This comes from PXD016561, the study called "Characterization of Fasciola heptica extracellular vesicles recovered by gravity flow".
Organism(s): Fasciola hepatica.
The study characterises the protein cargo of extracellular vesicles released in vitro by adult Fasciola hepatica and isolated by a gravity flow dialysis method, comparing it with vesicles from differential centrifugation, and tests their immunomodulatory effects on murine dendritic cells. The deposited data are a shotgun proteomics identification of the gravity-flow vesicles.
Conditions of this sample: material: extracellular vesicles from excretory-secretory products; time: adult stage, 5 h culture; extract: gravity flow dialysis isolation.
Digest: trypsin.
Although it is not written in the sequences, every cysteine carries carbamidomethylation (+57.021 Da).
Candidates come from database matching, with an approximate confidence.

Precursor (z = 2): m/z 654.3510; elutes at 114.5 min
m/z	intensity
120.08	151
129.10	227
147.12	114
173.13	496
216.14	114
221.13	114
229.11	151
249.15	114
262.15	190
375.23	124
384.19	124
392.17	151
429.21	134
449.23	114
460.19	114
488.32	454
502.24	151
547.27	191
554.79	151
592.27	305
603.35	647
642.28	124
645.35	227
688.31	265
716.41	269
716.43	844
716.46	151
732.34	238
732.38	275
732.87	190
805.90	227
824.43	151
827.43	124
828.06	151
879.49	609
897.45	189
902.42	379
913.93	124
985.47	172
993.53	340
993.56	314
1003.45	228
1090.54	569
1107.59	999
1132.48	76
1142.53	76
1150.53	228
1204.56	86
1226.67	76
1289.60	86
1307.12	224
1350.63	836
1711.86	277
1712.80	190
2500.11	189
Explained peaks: y2 +SR (262.15); y3 +L (375.23); y4 +L (488.32); y5 +D (603.35); y6 +L (716.43); y7 +Y (879.49); y8 +N (993.53); y9 +N (1107.59); b4 (429.21); b5 +Y (592.27); y9-NH3 (1090.54); a2 (173.13); precursor-H2O(2+) (645.35)
Peptide call: SINNYLDLLSR 99%
Monoisotopic mass: 1306.6881 Da
Error: -0.5 ppm
Share of listed intensity explained: 43%
Bond coverage: 8 of 10
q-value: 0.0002
Organism: Fasciola hepatica